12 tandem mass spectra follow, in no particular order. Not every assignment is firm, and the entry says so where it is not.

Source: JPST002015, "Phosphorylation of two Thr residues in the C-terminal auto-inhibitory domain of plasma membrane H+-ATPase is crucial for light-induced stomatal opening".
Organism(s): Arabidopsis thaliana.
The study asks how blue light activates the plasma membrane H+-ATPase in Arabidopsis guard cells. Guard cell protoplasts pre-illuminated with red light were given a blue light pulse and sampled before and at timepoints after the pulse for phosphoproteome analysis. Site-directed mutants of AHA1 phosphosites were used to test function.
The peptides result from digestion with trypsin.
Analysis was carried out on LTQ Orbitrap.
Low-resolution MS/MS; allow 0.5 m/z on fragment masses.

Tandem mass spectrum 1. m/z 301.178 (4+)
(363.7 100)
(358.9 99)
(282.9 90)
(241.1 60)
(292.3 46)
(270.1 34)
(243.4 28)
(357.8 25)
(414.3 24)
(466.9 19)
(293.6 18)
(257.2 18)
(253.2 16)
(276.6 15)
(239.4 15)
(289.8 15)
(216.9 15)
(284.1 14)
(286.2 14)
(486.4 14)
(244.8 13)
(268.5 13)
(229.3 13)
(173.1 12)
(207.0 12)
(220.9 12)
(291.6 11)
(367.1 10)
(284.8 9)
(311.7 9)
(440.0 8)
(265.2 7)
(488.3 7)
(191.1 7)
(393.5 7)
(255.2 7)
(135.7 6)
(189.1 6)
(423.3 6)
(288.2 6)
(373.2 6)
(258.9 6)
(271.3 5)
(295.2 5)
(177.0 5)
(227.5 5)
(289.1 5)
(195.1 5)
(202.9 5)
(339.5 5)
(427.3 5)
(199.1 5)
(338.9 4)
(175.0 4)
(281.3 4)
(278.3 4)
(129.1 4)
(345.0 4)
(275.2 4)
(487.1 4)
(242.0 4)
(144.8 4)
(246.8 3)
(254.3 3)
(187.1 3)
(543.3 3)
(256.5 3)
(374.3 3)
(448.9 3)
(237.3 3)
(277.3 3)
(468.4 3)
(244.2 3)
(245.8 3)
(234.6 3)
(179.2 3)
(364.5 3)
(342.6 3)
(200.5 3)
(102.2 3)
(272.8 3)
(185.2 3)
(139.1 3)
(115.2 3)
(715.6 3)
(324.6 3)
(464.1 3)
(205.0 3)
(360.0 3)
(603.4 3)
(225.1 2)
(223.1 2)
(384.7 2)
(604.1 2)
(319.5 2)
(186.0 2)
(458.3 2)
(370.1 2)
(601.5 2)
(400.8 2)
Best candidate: KKVLPS(ph)PPVR as its M+1 isotope - 85%
Ions assigned:
* 175.0 = y1
* 229.3 = a2
* 257.2 = b2
* 276.6 = p-H3PO4++++
* 414.3 = y7-H2O++
* 468.4 = y4

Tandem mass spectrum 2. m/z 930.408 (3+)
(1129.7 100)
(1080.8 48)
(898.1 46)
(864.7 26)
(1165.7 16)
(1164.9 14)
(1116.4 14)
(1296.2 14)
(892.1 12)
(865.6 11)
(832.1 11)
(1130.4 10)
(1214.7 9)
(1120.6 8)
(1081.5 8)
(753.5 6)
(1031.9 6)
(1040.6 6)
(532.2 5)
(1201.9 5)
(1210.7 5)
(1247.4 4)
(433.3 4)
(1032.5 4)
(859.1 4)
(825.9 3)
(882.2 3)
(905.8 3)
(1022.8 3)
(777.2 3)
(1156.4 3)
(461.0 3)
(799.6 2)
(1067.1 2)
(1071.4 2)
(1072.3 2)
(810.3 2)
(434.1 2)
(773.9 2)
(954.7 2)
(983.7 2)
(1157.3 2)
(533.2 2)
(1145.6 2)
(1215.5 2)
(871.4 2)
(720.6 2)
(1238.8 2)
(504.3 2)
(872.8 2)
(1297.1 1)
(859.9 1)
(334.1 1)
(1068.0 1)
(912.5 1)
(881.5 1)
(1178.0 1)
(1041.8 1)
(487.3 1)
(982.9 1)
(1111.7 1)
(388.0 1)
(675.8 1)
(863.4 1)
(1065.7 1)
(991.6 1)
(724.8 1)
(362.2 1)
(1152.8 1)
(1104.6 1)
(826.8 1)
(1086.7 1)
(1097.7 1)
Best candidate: VVYVAPPRPPS(ph)PVREGSEEGS(ph)S(ph)PR - 40%; alternatively VVYVAPPRPPS(ph)PVREGS(ph)EEGSS(ph)PR - 40%; alternatively VVYVAPPRPPS(ph)PVREGS(ph)EEGS(ph)SPR - 10%
Positional isomers that this scan does not fully resolve.
Ions assigned (first sequence):
* 532.2 = b5
* 533.2 = b5 iso1
* 753.5 = y19+++
* 810.3 = y21+++
* 832.1 = y22-H3PO4+++
* 864.7 = y22+++ or b8-H2O
* 898.1 = p-H3PO4+++
* 1031.9 = y18-H3PO4++
* 1080.8 = y18++ or y19-H3PO4++
* 1116.4 = y20-H3PO4++
* 1120.6 = y19-H2O++
* 1129.7 = y19++
* 1164.9 = y20++
* 1210.7 = b22-H3PO4++
* 1214.7 = y21++
* 1247.4 = y22-H3PO4++
* 1296.2 = y22++

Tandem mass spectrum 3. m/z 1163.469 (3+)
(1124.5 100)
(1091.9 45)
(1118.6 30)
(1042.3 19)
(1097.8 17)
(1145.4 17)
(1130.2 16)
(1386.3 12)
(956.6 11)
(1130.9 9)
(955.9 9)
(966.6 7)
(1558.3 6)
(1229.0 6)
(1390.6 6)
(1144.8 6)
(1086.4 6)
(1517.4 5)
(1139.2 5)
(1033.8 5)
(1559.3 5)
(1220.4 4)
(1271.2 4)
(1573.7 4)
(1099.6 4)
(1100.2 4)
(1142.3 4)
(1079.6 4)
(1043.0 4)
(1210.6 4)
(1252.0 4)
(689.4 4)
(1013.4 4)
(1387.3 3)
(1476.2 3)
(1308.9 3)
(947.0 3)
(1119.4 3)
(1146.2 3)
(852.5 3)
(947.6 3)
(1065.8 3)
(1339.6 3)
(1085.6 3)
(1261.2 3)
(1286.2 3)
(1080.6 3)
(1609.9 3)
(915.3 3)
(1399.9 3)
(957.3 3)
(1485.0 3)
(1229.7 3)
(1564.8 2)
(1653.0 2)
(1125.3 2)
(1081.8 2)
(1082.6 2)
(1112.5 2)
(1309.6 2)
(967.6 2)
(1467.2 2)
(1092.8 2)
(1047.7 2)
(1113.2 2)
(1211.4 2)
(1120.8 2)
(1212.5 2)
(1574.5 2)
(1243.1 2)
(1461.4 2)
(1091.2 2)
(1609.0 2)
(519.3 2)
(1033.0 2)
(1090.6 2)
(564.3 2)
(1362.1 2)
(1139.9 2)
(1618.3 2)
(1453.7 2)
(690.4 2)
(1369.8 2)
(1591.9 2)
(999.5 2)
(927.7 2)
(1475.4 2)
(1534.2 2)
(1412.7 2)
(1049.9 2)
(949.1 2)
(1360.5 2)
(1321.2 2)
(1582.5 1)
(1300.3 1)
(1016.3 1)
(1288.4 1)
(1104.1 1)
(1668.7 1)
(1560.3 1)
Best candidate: EIS(ph)HDSS(ph)DEEDGDGGKN(deam)TNEMLNYGLTIASK as its M+1 isotope - 30%; alternatively EIS(ph)HDSS(ph)DEEDGDGGKNTNEMLNYGLTIASK as its M+2 isotope - 20%; alternatively EIS(ph)HDS(ph)SDEEDGDGGKNTNEMLNYGLTIASK as its M+2 isotope - 20%; alternatively EISHDS(ph)S(ph)DEEDGDGGKNTNEMLNYGLTIASK as its M+2 isotope - 10%
Ions assigned (first sequence):
* 689.4 = y7
* 690.4 = y7 iso1
* 852.5 = y8
* 956.6 = y18++
* 966.6 = y9
* 967.6 = y9 iso1
* 1042.3 = y20++
* 1079.6 = y10
* 1080.6 = y10 iso1
* 1100.2 = y21++
* 1142.3 = b9-H2O
* 1210.6 = y11
* 1339.6 = y12
* 1386.3 = b11-H2O
* 1387.3 = b11-H2O iso1
* 1399.9 = b24++
* 1485.0 = b26++

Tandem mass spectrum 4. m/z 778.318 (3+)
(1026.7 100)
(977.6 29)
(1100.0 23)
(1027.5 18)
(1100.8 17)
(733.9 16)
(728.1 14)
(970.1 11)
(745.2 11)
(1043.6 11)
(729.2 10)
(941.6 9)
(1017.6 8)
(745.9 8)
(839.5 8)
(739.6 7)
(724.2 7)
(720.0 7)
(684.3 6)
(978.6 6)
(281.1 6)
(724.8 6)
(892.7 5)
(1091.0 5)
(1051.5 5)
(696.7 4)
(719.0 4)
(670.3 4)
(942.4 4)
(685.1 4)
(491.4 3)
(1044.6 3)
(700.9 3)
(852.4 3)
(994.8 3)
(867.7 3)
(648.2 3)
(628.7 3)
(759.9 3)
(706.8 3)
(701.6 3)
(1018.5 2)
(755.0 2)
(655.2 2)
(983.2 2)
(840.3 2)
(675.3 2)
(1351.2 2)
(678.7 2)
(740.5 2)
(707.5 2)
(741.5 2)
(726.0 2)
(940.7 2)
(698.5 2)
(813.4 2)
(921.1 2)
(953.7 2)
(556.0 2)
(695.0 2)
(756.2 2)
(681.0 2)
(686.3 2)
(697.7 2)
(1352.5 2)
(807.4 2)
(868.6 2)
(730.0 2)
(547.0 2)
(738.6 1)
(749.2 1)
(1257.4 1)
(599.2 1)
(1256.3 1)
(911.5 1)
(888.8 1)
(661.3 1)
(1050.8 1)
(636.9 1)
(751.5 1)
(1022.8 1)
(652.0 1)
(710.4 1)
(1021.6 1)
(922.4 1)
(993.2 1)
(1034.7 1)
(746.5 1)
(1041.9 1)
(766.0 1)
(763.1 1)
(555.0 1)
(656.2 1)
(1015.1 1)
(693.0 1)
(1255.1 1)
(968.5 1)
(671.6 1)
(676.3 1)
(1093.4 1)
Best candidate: MLMDDNSQSDTESETSSAPMR as its M+1 isotope - 50%
Ions assigned:
* 491.4 = b4
* 648.2 = y6
* 675.3 = b12-H2O++
* 684.3 = b12++
* 728.1 = b13++
* 970.1 = y18-H2O++

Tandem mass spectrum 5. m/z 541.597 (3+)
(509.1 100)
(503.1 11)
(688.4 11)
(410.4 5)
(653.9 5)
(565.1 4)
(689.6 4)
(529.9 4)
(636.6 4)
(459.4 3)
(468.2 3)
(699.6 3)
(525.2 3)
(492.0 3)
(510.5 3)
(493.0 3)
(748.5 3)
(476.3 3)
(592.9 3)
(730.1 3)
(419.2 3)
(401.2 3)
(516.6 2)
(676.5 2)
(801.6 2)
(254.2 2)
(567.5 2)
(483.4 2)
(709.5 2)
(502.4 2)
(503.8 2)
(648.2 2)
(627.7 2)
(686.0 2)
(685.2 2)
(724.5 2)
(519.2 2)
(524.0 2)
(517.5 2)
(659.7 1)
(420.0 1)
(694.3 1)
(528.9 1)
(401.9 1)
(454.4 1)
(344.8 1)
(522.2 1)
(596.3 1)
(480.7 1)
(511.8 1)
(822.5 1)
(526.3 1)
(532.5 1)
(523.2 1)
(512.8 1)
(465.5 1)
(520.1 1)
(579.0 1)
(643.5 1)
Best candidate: RPDS(ph)ASKLPDSLEK - 90%
Ions assigned:
* 254.2 = b2
* 401.2 = y7++
* 476.3 = y4
* 525.2 = b10-H3PO4++
* 636.6 = y12-H3PO4++
* 688.4 = y6
* 689.6 = y6 iso1
* 801.6 = y7

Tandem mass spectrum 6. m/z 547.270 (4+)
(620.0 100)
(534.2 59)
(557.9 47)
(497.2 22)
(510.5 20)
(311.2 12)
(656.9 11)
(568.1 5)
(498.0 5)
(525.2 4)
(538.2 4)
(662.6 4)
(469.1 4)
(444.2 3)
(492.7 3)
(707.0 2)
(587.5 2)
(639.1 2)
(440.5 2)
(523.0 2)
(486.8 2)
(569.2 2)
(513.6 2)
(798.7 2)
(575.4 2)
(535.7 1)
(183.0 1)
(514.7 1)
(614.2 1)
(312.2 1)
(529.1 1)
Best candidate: EAQWAAAQRT(ph)LHGLQPAEK as its M+1 isotope - 99%
Ions assigned:
* 311.2 = b3-H2O
* 444.2 = y4
* 497.2 = b4-H2O or y9++
* 510.5 = y13+++
* 525.2 = y15-H3PO4+++
* 534.2 = y14+++
* 538.2 = y10-H3PO4++
* 557.9 = y15+++
* 568.1 = b5-H2O
* 569.2 = b5-H2O iso1
* 587.5 = y10++
* 620.0 = y16+++
* 662.6 = y17+++

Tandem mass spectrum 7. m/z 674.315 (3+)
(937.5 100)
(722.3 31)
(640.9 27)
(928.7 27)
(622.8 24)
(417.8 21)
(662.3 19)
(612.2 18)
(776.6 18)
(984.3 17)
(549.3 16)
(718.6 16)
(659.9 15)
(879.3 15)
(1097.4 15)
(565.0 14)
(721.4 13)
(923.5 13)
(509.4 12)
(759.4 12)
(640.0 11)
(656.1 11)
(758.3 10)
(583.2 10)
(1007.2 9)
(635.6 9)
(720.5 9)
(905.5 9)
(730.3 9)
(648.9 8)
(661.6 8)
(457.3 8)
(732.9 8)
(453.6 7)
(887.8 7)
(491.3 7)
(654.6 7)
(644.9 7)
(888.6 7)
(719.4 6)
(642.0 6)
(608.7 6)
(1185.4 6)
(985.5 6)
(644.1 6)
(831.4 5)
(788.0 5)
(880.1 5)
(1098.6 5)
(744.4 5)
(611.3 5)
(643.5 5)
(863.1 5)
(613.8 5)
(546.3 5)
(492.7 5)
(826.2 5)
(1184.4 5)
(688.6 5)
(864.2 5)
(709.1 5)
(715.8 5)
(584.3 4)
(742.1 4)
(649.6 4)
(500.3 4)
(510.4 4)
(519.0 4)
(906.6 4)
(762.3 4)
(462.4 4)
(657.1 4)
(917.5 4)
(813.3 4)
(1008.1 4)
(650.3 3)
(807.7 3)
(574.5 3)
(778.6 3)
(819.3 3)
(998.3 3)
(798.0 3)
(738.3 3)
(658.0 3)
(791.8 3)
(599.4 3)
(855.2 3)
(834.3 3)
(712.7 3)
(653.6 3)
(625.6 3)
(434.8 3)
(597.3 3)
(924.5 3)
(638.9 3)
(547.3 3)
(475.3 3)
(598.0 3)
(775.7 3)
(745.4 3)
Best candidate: RTSS(ph)DDIELFNTDSLVK as its M+1 isotope - 40%; alternatively RTS(ph)SDDIELFNTDSLVK as its M+1 isotope - 40%; alternatively RT(ph)SSDDIELFNTDSLVK as its M+1 isotope - 15%
Positional isomers that this scan does not fully resolve.
Ions assigned (first sequence):
* 500.3 = b9-H3PO4++
* 549.3 = b9++
* 583.2 = y10++
* 622.8 = b10++
* 640.0 = y11++
* 662.3 = y6
* 721.4 = b12-H2O++
* 722.3 = b12-NH3++
* 730.3 = b12++
* 742.1 = b6
* 758.3 = y7-H2O
* 759.4 = y7-NH3
* 888.6 = b16-H3PO4++
* 923.5 = y8
* 924.5 = y8 iso1
* 937.5 = b16++
* 984.3 = b8
* 1097.4 = b9

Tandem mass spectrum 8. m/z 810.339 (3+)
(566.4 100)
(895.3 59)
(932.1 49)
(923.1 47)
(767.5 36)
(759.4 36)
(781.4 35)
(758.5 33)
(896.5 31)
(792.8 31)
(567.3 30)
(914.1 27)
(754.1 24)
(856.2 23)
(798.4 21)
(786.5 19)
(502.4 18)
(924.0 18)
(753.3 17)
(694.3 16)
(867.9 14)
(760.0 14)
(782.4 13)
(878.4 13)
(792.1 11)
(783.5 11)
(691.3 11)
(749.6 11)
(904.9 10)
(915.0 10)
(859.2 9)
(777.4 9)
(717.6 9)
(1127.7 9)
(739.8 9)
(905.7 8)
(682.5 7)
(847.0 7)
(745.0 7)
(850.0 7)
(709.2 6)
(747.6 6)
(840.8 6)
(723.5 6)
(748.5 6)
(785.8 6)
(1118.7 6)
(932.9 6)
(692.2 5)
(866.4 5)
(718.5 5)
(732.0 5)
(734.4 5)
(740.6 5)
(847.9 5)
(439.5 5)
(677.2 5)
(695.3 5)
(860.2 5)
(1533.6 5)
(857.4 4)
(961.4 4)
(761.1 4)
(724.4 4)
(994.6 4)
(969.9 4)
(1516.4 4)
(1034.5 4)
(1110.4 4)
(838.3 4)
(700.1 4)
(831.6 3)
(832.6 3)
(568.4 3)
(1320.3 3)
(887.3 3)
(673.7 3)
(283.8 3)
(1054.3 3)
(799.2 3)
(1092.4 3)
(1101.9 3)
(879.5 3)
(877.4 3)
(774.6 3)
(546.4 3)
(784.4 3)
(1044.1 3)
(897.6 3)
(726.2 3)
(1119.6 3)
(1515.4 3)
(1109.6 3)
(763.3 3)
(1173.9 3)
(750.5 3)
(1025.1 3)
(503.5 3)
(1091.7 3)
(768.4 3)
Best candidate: ANC(cam)SSSSDSKLS(ph)EEVAC(cam)SSSKK as its M+1 isotope - 35%
Ions assigned:
* 502.4 = b5-H2O
* 503.5 = b5-H2O iso1
* 694.3 = b7
* 695.3 = b7 iso1
* 717.6 = b13++
* 754.1 = y21-H3PO4+++
* 767.5 = y7
* 768.4 = y7 iso1
* 777.4 = p-H3PO4+++
* 781.4 = a8 or b14++
* 786.5 = y21+++
* 831.6 = b15++
* 859.2 = y15-H2O++
* 866.4 = y8
* 867.9 = y15++
* 878.4 = b9-H2O
* 879.5 = b9-H2O iso1

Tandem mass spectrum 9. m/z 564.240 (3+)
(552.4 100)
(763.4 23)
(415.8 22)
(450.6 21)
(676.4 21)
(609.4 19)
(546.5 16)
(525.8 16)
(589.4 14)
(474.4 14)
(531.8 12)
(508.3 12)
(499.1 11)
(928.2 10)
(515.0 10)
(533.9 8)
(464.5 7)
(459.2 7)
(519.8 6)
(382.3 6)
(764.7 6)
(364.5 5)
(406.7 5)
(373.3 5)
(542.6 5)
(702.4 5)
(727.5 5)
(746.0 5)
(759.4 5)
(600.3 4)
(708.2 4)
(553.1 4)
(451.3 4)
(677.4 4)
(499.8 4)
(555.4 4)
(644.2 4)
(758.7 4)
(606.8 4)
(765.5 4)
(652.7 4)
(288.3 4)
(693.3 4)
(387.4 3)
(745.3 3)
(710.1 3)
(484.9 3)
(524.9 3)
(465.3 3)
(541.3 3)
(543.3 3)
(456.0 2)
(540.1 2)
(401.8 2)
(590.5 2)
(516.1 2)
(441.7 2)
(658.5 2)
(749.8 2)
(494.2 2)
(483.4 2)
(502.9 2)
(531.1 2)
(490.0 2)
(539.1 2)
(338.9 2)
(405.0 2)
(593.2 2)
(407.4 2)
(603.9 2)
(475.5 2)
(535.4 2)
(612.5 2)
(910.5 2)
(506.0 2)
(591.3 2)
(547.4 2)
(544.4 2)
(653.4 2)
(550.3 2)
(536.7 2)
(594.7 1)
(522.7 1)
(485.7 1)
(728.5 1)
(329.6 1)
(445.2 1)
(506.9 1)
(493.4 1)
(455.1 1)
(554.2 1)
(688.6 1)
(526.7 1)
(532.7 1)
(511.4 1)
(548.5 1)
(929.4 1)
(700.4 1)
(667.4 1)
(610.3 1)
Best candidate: PRGS(ph)DDGYSSDSVLR - 99%
Ions assigned:
* 288.3 = y2
* 387.4 = y3
* 415.8 = b8-H3PO4++
* 459.2 = b9-H3PO4++
* 474.4 = y4
* 475.5 = y4 iso1
* 499.1 = b9-H2O++
* 502.9 = b10-H3PO4++
* 508.3 = b9++
* 531.8 = p-H3PO4+++
* 589.4 = y5
* 590.5 = y5 iso1
* 609.4 = b11++
* 676.4 = y6
* 677.4 = y6 iso1
* 708.2 = b6
* 763.4 = y7
* 928.2 = b8
* 929.4 = b8 iso1

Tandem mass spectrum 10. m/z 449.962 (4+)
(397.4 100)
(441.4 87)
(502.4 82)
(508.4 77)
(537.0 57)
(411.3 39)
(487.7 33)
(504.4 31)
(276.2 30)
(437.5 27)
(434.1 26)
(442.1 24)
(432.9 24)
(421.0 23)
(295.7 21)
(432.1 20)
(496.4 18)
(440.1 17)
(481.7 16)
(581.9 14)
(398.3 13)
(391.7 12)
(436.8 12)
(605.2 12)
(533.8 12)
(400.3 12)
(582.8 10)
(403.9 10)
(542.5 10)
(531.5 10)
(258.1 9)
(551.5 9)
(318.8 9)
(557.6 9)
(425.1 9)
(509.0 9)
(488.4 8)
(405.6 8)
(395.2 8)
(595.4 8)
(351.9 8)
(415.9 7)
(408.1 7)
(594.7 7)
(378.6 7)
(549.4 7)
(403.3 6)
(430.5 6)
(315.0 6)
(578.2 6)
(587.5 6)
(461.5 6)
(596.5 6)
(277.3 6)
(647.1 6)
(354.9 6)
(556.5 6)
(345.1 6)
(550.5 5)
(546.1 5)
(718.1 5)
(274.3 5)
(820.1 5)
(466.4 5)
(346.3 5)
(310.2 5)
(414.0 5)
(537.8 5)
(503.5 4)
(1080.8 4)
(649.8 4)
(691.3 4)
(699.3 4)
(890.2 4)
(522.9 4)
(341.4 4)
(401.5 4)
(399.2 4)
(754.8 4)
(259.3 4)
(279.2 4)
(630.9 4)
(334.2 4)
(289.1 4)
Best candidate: S(ph)TSKNVTSGESSHVPAK as its M+1 isotope - 20%; alternatively STSKNVTSGES(ph)SHVPAK as its M+1 isotope - 10%; alternatively STS(ph)KNVTSGESSHVPAK as its M+1 isotope - 10%; alternatively KESSS(ph)TSQSHRVDLR - 5%
Ions assigned (first sequence):
* 258.1 = b3-H3PO4
* 276.2 = y5++
* 487.7 = b10-H3PO4++
* 551.5 = y5

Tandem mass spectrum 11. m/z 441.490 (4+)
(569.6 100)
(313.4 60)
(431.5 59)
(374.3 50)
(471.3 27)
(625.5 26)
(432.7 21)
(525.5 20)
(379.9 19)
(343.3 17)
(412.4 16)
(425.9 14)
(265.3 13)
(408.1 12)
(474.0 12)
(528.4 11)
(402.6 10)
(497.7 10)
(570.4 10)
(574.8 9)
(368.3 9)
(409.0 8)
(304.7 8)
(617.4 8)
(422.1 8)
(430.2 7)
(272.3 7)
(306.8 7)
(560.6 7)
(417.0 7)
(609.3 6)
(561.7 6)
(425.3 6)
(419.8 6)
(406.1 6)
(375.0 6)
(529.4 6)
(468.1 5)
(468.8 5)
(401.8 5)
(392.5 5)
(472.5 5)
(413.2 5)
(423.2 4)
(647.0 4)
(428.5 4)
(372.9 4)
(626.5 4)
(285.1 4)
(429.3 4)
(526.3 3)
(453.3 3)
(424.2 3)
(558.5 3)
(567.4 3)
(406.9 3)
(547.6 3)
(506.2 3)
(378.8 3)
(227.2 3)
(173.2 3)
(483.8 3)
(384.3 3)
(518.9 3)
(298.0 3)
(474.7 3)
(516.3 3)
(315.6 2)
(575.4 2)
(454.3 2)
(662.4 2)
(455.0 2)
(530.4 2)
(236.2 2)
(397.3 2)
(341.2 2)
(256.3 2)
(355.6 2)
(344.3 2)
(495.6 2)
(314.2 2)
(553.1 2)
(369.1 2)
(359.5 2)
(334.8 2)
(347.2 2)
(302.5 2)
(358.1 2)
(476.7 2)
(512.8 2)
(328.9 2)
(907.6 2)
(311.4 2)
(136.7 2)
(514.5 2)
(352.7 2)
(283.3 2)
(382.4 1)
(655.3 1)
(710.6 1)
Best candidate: RKEDTPKPGQPGQAPR as its M+1 isotope - 90%
Ions assigned:
* 272.3 = y2
* 313.4 = y6++
* 343.3 = y3
* 431.5 = b12+++
* 471.3 = y4
* 472.5 = y4 iso1
* 474.0 = b13+++
* 497.7 = b14+++
* 528.4 = y5
* 569.6 = b10++
* 625.5 = y6
* 626.5 = y6 iso1

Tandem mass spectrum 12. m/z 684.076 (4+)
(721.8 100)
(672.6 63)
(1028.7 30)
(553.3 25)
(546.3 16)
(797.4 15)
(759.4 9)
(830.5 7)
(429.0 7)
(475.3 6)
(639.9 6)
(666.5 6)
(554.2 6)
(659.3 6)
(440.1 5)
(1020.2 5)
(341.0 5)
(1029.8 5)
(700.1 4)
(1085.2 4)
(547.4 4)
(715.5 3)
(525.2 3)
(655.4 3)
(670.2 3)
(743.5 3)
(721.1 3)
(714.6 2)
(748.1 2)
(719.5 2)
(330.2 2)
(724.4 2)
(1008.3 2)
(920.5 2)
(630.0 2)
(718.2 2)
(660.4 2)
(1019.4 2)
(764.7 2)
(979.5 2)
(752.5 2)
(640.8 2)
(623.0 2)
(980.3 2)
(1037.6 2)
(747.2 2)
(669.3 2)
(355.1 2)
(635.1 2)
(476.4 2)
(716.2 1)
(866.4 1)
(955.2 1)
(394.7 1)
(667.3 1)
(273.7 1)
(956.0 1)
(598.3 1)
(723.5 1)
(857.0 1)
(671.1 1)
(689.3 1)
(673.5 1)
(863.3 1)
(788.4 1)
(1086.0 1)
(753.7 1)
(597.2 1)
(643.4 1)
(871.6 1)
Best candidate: EDVNIFPEKGS(ph)YRELSEIAEQAK as its M+1 isotope - 50%; alternatively EDVNIFPEKGSYRELS(ph)EIAEQAK as its M+1 isotope - 40%; alternatively EDVNIFPEKGSY(ph)RELSEIAEQAK as its M+1 isotope - 5%
Positional isomers that this scan does not fully resolve.
Ions assigned (first sequence):
* 330.2 = y6++
* 440.1 = b4-H2O
* 475.3 = y4
* 476.4 = y4 iso1
* 546.3 = y5
* 547.4 = y5 iso1
* 553.3 = b5-H2O
* 659.3 = y6
* 660.4 = y6 iso1
* 672.6 = y17+++
* 759.4 = b13-H3PO4++ or y19+++
* 797.4 = b7-H2O or y20+++
* 920.5 = b15-H2O++
* 1008.3 = y17++
* 1028.7 = b17-H2O++